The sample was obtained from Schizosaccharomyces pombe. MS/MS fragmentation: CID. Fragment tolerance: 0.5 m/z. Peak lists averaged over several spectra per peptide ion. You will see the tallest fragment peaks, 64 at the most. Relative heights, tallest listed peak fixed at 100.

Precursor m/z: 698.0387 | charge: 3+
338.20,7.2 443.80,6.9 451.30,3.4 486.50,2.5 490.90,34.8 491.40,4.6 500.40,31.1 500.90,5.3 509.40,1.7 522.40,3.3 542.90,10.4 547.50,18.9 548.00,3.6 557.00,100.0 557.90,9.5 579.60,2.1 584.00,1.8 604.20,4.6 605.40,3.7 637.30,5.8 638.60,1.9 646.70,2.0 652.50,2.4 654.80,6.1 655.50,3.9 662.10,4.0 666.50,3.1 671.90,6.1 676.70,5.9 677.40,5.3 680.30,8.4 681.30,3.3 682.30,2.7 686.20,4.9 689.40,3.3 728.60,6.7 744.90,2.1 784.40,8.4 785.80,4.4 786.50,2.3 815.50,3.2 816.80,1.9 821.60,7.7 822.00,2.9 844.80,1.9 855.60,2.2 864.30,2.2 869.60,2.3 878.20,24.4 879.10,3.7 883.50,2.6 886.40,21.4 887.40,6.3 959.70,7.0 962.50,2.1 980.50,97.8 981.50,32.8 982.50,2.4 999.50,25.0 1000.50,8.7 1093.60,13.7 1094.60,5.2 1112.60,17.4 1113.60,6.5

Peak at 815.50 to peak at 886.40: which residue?
Difference 70.90, in line with alanine (A) (residue mass 71.04).

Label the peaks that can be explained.
338.20 -> y(2), 451.30 -> y(3), 522.40 -> y(4), 637.30 -> y(5), 784.40 -> y(6), 883.50 -> y(7), 980.50 -> y(8), 490.90 -> y(8)^2+, 1093.60 -> y(9), 547.50 -> y(9)^2+, 744.90 -> y(14)^2+, 604.20 -> b(5), 815.50 -> b(8), 886.40 -> b(9), 443.80 -> b(9)^2+, 999.50 -> b(10), 500.40 -> b(10)^2+, 1112.60 -> b(11), 557.00 -> b(11)^2+, 821.60 -> b(16)^2+, 878.20 -> b(17)^2+, 962.50 -> y(8)-H2O, 887.40 -> b(9) iso1, 981.50 -> y(8) iso1, 1000.50 -> b(10) iso1, 1113.60 -> b(11) iso1

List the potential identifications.
HVFGYPGGAILPVFDAIYR
Probability correct: 99%